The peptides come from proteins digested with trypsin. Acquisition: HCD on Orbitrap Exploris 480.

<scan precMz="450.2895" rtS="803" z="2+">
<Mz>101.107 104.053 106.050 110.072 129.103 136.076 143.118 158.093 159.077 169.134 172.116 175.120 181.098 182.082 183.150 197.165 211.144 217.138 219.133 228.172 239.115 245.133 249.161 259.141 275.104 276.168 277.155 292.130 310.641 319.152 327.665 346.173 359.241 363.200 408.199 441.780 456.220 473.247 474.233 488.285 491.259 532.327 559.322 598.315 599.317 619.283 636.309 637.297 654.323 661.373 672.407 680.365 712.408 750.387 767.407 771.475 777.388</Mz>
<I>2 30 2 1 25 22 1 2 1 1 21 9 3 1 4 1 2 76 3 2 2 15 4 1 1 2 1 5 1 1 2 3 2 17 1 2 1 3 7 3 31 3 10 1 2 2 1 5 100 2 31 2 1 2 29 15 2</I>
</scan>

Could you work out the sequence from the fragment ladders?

The precursor appears at m/z 450.2895 with charge 2+; its neutral mass is 898.564 Da.

y series | from C-terminus | start H2O + H+ (19.018):
y1 175.120: +156.102 = R
y3 359.241: +184.121 = a gap that could be A + L/I
y4 488.285: +129.044 = E
y5 559.322: +71.037 = A
y6 672.407: +113.085 = L/I
y7 771.475: +99.068 = V
Between the last y ion and the whole peptide (MH+): 128.10 = K

The steps fix KVLAE(184.121 Da)R, where a mass stands for residues that they leave open. Leu and Ile weigh the same, so both are written L.

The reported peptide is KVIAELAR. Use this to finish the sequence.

184.121 = LA (calculated 184.121)
The whole peptide comes to 898.560 Da, against 898.564 measured.

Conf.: confident
Identified fragments:
| m/z | ion |
|---|---|
| 175.120 | y1 |
| 359.241 | y3 |
| 488.285 | y4 |
| 559.322 | y5 |
| 672.407 | y6 |
| 771.475 | y7 |
| 228.172 | b2 |
| 158.093 | y1-NH3 |
| 211.144 | b2-NH3 |
| 101.107 | a1 |
| 441.780 | prec-NH3++ |
Likely interfering peptide: MLYQSTR (2+, m/z 449.73): b2 245.133, y2 276.168, y3 363.200, b3 408.199, y4 491.259, y5 654.323, y6 767.407